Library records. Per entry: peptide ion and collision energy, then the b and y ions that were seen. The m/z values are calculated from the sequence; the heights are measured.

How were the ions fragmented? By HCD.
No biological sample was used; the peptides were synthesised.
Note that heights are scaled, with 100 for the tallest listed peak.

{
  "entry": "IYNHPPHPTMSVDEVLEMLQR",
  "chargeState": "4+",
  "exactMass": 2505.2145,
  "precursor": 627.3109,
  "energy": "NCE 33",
  "Mz": [676.345,809.870,547.302,745.348,789.429,859.404,859.421,416.262,175.119,303.178,528.257,638.301,529.264,594.785,888.497,687.835,277.155,391.198,980.467,625.309,1618.732,915.946,1188.562,1374.662,395.218,430.214,1057.521,274.155,1489.689],
  "intensity": [100,96,68,67,63,46,46,31,23,18,17,16,10,9,7,6,4,3,3,3,3,3,3,3,2,2,2,1,1],
  "annotation": ["y5","b14(2+)","y4","b13(2+)","y6","b15(2+)","b7","y3","y1","y2","b4","b11(2+)","b9(2+)","b10(2+)","y7","b12(2+)","b2","b3","b17(2+)","b5","b14","b16(2+)","b10","b12","y6(2+)","b7(2+)","b9","y4(2+)","b13"]
}

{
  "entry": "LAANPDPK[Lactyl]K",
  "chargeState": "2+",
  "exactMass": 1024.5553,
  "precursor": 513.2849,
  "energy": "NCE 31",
  "Mz": [444.282,656.361,185.128,147.113,256.166,841.441,770.404,440.232,347.229,328.684,370.208,912.479,456.743,582.288,559.309,385.706],
  "intensity": [100,100,81,54,43,39,16,13,13,12,10,8,8,7,6,4],
  "annotation": ["y3","y5","b2","y1","b3","y7","y6","b8(2+)","y2","y5(2+)","b4","y8","y8(2+)","b6","y4","y6(2+)"]
}

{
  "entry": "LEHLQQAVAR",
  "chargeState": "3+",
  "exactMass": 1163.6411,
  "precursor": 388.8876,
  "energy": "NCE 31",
  "Mz": [175.119,345.224,416.262,246.156,380.193,544.320,621.336,311.171,493.277,173.116,243.134,672.379,785.463,749.394,526.286,375.201,460.253,461.764,190.600,410.719,208.634,820.431],
  "intensity": [100,90,82,70,50,31,24,22,20,11,9,9,9,7,6,4,4,4,3,2,1,1],
  "annotation": ["y1","y3","y4","y2","b3","y5","b5","b5(2+)","b4","y3(2+)","b2","y6","y7","b6","y9(2+)","b6(2+)","b8(2+)","y8(2+)","b3(2+)","b7(2+)","y4(2+)","b7"]
}

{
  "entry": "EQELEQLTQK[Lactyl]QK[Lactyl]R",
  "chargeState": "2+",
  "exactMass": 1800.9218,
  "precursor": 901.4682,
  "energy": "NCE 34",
  "Mz": [932.516,1173.659,1045.600,1302.701,175.119,258.108,703.410,831.468,1544.828,1415.785,375.235,503.294,387.151],
  "intensity": [100,86,81,68,67,45,43,41,30,26,25,22,22],
  "annotation": ["y6","y8","y7","y9","y1","b2","y4","y5","y11","y10","y2","y3","b3"]
}

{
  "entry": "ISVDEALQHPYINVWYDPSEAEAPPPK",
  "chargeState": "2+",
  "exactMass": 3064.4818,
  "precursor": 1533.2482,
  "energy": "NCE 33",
  "Mz": [438.271,341.218,1022.494,1022.515,244.166,993.500,509.308,1765.891,1480.743,615.298,1579.812,1366.700,1137.542,147.113,1090.553],
  "intensity": [100,64,22,22,20,20,10,6,5,5,4,4,4,3,3],
  "annotation": ["y4","y3","b17(2+)","y10","y2","b9","y5","b15","b13","b6","b14","b12","y11","y1","b10"]
}

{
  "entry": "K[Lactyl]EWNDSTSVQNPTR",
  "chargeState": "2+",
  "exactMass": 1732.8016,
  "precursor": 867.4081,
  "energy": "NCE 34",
  "Mz": [1218.571,1404.650,989.501,330.166,1104.528,373.219,801.421,902.469,615.321,487.262,516.245,714.389,1533.693,175.119,745.315,630.288],
  "intensity": [100,99,94,80,70,69,54,51,43,39,32,32,22,16,7,7],
  "annotation": ["y11","y12","y9","b2","y10","y3","y7","y8","y5","y4","b3","y6","y13","y1","b5","b4"]
}